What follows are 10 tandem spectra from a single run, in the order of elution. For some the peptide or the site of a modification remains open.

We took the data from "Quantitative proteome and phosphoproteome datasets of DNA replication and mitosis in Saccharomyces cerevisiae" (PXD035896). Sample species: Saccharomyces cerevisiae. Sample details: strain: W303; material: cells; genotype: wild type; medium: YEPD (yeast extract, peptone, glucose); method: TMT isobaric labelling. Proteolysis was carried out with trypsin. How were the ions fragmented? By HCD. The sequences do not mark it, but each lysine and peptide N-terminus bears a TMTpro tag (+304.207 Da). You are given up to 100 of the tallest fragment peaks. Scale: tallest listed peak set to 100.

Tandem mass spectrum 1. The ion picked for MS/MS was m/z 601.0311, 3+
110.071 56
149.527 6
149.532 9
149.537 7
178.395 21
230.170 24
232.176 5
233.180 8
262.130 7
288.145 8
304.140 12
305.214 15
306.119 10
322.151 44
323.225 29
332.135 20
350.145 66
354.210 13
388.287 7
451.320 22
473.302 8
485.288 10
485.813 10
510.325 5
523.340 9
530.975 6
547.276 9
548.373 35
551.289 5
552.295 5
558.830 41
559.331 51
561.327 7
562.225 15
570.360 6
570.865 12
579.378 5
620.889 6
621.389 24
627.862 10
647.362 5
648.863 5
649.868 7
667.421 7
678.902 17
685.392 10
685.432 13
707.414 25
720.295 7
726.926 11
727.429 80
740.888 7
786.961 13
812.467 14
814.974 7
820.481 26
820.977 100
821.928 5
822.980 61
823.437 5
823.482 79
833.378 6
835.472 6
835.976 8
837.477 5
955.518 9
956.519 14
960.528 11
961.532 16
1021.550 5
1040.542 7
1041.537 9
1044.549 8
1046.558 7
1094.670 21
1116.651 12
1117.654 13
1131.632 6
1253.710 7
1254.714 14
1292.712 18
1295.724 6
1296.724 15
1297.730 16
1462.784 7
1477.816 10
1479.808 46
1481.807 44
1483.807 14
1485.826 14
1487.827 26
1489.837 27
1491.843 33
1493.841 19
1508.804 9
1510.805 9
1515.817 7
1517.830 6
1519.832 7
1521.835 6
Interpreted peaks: no assignments
Top candidate: none found

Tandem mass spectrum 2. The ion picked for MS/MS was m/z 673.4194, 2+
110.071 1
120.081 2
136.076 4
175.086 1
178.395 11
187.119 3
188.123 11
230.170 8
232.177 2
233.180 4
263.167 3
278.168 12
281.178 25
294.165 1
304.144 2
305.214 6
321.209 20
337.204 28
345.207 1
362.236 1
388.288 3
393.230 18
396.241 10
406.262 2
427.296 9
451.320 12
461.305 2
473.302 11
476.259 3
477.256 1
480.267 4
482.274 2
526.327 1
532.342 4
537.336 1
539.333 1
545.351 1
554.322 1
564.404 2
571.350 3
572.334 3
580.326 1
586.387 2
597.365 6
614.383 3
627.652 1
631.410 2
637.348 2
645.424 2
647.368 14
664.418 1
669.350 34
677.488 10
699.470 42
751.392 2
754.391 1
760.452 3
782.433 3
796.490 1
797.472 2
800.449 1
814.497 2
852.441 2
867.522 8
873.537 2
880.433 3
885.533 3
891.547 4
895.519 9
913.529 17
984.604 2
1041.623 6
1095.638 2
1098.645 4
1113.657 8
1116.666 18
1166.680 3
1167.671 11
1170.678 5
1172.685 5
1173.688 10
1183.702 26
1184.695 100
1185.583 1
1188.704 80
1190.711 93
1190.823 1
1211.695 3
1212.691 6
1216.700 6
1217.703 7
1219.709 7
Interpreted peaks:
y1 451.320
y2 564.404
y3 677.488
y4 814.497
y5 885.533
y6 984.604
b1 362.236
b2 461.305
b3 532.342
b4 669.350
b5 782.433
b6 895.519
y4-H2O 796.490
y4-NH3 797.472
y5-H2O 867.522
parent-H2O^2 664.418
whole tag 305.214
Top candidate: GVADLIK, carrying a sodium ion in place of a proton (+21.982 Da) at an undetermined site
Est. probability: 40%
Other candidates: something else (confidence 60%)

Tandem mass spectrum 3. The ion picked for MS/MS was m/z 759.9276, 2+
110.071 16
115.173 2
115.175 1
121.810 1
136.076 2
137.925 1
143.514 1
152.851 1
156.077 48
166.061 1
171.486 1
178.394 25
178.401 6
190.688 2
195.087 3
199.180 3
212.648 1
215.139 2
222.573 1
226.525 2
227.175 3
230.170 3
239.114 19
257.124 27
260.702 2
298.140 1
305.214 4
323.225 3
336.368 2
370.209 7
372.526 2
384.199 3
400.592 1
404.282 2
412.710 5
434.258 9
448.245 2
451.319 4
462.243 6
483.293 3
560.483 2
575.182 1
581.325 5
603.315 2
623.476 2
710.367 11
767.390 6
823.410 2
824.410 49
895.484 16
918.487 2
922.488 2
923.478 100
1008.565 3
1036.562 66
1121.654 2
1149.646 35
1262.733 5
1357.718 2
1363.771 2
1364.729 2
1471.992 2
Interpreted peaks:
y1 156.077
y2 257.124
y3 370.209
y4 483.293
b1 434.258
b2 581.325
b3 710.367
b4 767.390
b5 824.410
b6 923.478
b7 1036.562
b8 1149.646
b9 1262.733
b10 1363.771
y2-H2O 239.114
a6 895.484
a7 1008.565
a8 1121.654
int. II-CO 199.180
int. IT 215.139
int. II 227.175
H immonium 110.071
whole tag 305.214
Top candidate: EFEGGVIIITH
Est. probability: 99%

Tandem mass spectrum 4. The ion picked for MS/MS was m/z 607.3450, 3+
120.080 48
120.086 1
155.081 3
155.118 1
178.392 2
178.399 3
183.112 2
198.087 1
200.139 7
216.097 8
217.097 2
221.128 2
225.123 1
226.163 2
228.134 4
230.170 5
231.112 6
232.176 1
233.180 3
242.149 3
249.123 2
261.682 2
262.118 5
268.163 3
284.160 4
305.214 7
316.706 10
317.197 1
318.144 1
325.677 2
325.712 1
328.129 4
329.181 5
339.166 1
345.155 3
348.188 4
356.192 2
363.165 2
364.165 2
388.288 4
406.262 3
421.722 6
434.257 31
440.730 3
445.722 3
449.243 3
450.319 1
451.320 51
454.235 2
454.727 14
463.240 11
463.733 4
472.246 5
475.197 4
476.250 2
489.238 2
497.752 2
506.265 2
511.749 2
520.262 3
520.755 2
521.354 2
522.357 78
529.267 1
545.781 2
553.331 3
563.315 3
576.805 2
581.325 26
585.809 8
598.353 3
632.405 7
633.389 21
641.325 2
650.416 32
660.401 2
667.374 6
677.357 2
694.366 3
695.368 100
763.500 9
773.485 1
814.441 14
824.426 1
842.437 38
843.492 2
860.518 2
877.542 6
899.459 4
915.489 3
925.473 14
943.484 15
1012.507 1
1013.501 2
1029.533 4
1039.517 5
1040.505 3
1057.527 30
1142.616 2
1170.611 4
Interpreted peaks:
y1 451.320
y1^2 226.163
y2 522.357
y2^2 261.682
y3 650.416
y3^2 325.712
y4 763.500
y5 877.542
b1 434.257
b2 581.325
b3 695.368
b4 842.437
b5 943.484
b6 1057.527
b7 1170.611
y3-H2O 632.405
y3-NH3 633.389
y3-NH3^2 317.197
y5-NH3 860.518
b2-H2O 563.315
b3-H2O 677.357
b4-H2O 824.426
b5-H2O 925.473
b6-H2O 1039.517
b6-NH3 1040.505
a1 406.262
a2 553.331
a3 667.374
a4 814.441
a5 915.489
a6 1029.533
a7 1142.616
int. TN-H2O 198.087
int. NL-CO 200.139
int. TN 216.097
int. FT-CO 221.128
int. NL 228.134
int. FT-H2O 231.112
int. LQ 242.149
int. FT 249.123
int. FN 262.118
int. TNL 329.181
int. NFT-H2O 345.155
int. NLQ 356.192
int. NFT 363.165
int. FTNL 476.250
F immonium 120.080
whole tag 305.214
Top candidate: EFNFTNLQAK
Est. probability: 99%

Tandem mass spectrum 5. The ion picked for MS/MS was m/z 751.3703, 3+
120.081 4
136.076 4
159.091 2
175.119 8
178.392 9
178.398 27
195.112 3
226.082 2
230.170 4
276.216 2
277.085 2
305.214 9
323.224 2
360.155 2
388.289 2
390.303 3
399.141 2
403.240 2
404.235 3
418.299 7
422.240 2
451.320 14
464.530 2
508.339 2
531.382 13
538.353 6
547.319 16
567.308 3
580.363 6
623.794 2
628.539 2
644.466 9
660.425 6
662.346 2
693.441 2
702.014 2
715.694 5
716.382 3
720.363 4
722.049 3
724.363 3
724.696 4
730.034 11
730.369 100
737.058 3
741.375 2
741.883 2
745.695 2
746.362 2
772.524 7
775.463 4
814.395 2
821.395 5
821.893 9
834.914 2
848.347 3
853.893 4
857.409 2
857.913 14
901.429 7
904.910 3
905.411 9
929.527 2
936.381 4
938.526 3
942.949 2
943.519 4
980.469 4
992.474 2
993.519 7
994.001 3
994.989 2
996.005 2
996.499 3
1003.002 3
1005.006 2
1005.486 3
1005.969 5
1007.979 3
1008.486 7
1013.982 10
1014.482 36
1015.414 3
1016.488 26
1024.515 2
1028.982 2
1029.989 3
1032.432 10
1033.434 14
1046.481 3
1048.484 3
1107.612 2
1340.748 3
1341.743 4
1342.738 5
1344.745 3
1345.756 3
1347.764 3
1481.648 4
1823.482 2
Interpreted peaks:
y1 175.119
b1 418.299
b2 531.382
b3 660.425
b6 993.519
y9-H2O 1015.414
b6-CH4SO 929.527
a1 390.303
parent-NH3^3 745.695
whole tag 305.214
Top candidate: LLEM[Oxidation]ADLLPSSENDNN[Deamidated]R
Est. probability: 15%
Other candidates: LLEM[Oxidation]ADLLPSSEN[Deamidated]DNNR (confidence 10%); LLEM[Oxidation]ADLLPSSENDNNR isolated at M+1 (confidence 10%); something else (confidence 65%)
The extra dalton could be deamidation or an isotope peak.

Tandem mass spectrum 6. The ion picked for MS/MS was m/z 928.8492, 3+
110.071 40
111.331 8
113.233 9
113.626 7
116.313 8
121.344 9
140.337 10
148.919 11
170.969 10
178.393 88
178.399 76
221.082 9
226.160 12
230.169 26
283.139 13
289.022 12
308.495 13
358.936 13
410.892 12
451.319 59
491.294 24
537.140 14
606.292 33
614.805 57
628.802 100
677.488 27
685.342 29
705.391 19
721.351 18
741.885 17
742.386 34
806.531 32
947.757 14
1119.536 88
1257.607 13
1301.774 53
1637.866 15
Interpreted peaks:
y1 451.319
y3 677.488
y4 806.531
y9 1301.774
b1 491.294
b3 705.391
b7 1119.536
b8^2 628.802
b9^2 685.342
b10^2 741.885
int. PAN 283.139
H immonium 110.071
b10^2+i 742.386
Top candidate: WVDENGNHLLPANNVELIK isolated at M+1
Est. probability: 99%

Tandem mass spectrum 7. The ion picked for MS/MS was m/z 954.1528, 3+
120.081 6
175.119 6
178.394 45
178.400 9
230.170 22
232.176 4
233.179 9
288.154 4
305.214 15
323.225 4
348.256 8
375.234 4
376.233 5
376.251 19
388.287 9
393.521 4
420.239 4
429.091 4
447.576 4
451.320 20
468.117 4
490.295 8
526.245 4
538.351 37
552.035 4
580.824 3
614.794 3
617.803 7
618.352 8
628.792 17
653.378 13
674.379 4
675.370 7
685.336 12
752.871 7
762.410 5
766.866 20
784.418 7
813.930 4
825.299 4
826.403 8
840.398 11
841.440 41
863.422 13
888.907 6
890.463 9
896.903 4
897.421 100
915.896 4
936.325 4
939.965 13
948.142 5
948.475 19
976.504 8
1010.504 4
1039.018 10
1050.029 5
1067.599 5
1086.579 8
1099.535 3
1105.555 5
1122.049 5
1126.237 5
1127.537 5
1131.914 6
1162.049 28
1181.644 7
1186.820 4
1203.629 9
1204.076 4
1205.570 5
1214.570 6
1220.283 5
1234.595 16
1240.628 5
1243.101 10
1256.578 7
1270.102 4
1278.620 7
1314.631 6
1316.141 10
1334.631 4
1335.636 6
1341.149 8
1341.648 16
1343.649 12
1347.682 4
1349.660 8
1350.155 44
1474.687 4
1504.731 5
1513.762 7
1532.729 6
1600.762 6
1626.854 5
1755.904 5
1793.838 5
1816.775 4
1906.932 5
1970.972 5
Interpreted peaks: no assignments
Top candidate: no peptide assigned

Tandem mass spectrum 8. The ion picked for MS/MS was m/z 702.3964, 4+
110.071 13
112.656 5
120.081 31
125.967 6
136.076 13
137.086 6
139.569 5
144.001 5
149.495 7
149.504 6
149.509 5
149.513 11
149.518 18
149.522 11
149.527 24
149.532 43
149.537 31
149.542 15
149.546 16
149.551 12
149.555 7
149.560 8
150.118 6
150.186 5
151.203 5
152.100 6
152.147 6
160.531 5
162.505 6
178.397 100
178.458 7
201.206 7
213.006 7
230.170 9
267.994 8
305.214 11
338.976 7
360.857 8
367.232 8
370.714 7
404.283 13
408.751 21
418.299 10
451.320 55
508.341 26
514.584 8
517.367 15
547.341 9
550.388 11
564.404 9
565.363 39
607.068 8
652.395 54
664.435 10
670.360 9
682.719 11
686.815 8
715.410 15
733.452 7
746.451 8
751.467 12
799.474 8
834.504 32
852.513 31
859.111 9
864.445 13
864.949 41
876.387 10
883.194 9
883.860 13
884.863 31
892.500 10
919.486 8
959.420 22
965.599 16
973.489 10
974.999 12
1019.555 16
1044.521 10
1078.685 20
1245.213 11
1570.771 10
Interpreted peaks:
y1 451.320
y2 508.341
y3 565.363
y4 652.395
y14^2 864.445
b1 404.283
b2 517.367
b3 664.435
b4 751.467
b5 852.513
b6 965.599
b7 1078.685
y5-H2O^2 367.232
b4-H2O 733.452
b5-H2O 834.504
H immonium 110.071
F immonium 120.081
whole tag 305.214
y14^2+i 864.949
Top candidate: VLFSTLLPPSHVDNETVSGGK isolated at M+1
Est. probability: 98%

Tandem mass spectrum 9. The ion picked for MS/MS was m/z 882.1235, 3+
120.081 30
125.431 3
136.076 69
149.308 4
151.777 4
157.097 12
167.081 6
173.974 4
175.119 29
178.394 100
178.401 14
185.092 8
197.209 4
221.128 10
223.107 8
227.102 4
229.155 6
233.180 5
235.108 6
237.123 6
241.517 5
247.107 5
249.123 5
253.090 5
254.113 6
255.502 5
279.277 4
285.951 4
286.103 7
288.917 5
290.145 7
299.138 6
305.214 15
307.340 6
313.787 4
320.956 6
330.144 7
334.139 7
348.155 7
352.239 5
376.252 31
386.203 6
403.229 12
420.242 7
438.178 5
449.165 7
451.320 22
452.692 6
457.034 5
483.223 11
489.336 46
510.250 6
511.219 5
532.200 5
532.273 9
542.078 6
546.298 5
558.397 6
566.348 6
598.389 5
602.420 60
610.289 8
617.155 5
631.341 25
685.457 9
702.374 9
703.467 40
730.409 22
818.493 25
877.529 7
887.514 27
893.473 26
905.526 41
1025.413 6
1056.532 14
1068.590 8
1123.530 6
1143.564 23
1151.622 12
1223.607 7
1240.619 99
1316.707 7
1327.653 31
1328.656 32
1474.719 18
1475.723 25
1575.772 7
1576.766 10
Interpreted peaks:
y1 175.119
y2 290.145
y3 403.229
y4 532.273
y5 631.341
y6 730.409
y7 893.473
y8 1056.532
y9 1143.564
y10 1240.619
y11 1327.653
y12 1474.719
y13 1575.772
b1 376.252
b2 489.336
b3 602.420
b4 703.467
b5 818.493
b6 905.526
b7 1068.590
b9 1316.707
y3-NH3 386.203
b4-H2O 685.457
b6-H2O 887.514
b8-H2O 1151.622
a6 877.529
int. SP-CO 157.097
int. SP-H2O 167.081
int. SP 185.092
int. TF-CO 221.128
int. FS 235.108
int. TF 249.123
int. PSY-H2O 330.144
int. PSY 348.155
int. PSYY 511.219
int. PSYYV 610.289
F immonium 120.081
Y immonium 136.076
whole tag 305.214
y11+i 1328.656
y12+i 1475.723
y13+i 1576.766
Top candidate: ALLTN[Deamidated]SYTFSPSYYVVELDR isolated at M+1
Est. probability: 90%

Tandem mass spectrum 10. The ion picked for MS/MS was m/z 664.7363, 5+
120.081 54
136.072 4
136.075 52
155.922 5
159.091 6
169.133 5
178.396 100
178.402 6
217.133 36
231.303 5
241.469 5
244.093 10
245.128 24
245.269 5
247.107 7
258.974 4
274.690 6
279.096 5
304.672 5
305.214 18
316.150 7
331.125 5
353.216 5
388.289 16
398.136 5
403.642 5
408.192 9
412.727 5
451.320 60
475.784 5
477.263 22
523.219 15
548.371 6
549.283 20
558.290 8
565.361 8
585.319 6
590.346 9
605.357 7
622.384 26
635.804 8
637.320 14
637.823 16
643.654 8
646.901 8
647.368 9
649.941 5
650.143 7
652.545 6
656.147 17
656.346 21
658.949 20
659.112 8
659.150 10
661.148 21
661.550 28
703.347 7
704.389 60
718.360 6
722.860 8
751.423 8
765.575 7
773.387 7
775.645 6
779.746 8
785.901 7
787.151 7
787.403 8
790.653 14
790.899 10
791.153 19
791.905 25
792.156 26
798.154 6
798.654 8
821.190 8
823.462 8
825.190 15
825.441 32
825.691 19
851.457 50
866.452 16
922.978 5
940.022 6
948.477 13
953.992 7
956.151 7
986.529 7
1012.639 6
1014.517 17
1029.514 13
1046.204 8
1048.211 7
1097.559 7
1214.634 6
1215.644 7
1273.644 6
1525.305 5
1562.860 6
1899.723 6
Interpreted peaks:
y1 451.320
y2 565.361
y3 622.384
y4 751.423
y5 866.452
y6 1029.514
y8 1273.644
y8^2 637.320
b2 477.263
b3 590.346
b4 647.368
b5 704.389
b6 851.457
b7 1014.517
b9 1214.634
y3-NH3 605.357
b8-H2O 1097.559
a6 823.462
a7 986.529
int. TVD 316.150
int. DQS 331.125
int. PFY 408.192
int. PFYD 523.219
F immonium 120.081
Y immonium 136.075
whole tag 305.214
y8^2+i 637.823
b9+i 1215.644
Top candidate: GDLGGFYTVDQSSGILMPFYDEGNK isolated at M+1
Est. probability: 99%